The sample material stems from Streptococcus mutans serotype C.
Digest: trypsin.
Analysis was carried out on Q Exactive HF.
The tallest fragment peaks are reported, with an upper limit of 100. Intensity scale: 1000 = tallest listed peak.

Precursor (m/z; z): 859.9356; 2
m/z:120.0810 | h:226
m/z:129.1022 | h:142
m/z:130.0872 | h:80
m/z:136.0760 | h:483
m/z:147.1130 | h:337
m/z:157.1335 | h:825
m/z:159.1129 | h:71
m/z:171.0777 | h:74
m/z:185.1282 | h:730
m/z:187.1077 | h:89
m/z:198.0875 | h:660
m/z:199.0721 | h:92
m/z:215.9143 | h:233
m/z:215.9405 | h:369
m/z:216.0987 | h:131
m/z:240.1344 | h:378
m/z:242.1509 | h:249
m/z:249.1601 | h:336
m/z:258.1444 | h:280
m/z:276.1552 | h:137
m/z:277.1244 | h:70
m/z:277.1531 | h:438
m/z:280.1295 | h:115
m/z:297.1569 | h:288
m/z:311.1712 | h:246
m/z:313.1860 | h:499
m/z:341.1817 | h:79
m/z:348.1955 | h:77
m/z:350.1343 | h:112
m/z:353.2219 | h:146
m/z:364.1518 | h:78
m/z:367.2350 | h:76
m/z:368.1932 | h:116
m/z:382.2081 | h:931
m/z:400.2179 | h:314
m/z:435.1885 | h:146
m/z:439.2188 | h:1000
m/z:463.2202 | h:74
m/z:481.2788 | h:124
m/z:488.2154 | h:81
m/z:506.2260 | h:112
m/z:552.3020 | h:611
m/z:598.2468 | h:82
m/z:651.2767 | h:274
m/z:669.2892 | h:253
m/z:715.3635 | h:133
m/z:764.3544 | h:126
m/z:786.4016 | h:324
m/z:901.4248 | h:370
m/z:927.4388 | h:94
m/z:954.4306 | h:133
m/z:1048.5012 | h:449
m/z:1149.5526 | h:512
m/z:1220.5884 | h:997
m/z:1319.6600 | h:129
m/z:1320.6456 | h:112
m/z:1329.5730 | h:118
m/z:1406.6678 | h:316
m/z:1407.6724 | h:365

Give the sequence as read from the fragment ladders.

The precursor appears at m/z 859.9356 with charge 2+; its neutral mass is 1717.857 Da.

y series, C-terminal end first, starting from the mass of water plus a proton (19.018):
y1 147.1130: +128.0952 = K
y2 276.1552: +129.0422 = E
y3 439.2188: +163.0636 = Y
y4 552.3020: +113.0832 = L/I
y5 715.3635: +163.0615 = Y
y6 786.4016: +71.0381 = A
y7 901.4248: +115.0232 = D
y8 1048.5012: +147.0764 = F
y9 1149.5526: +101.0514 = T
y10 1220.5884: +71.0358 = A
y11 1319.6600: +99.0716 = V
Final y -> MH+: 399.20 = an unassigned stretch

For the b series, read from the N-terminus and start from a proton (1.007):
b2 185.1282: +184.1209 = a gap that may be A + L/I (this step gives no order)
b3 313.1860: +128.0578 = Q
b4 400.2179: +87.0319 = S

Combined: (184.1209 Da)QSVATFDAYLYEK. These steps give only the mass of each gap. Any L could be I.

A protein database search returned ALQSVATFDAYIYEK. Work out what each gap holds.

184.1209 Da is AL, whose residues add up to 184.121.
The peptide's calculated mass is 1717.856 Da.

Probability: 99%
Interpreted peaks: 120.0810 [imm F], 129.1022 [y1-H2O], 130.0872 [y1-NH3], 136.0760 [imm Y], 147.1130 [y1], 157.1335 [a2], 159.1129 [int SV-CO], 185.1282 [b2], 187.1077 [int SV], 198.0875 [int QS-H2O], 216.0987 [int QS], 242.1509 [int LQ], 249.1601 [int YI-CO], 258.1444 [y2-H2O], 276.1552 [y2], 277.1531 [int YI], 313.1860 [b3], 350.1343 [int DAY], 364.1518 [int TFD], 382.2081 [b4-H2O], 400.2179 [b4], 435.1885 [int ATFD], 439.2188 [y3], 463.2202 [int DAYI], 481.2788 [b5-H2O], 552.3020 [y4], 715.3635 [y5], 786.4016 [y6], 901.4248 [y7], 1048.5012 [y8], 1149.5526 [y9], 1220.5884 [y10], 1319.6600 [y11], 1406.6678 [y12], 1407.6724 [y12 isotope]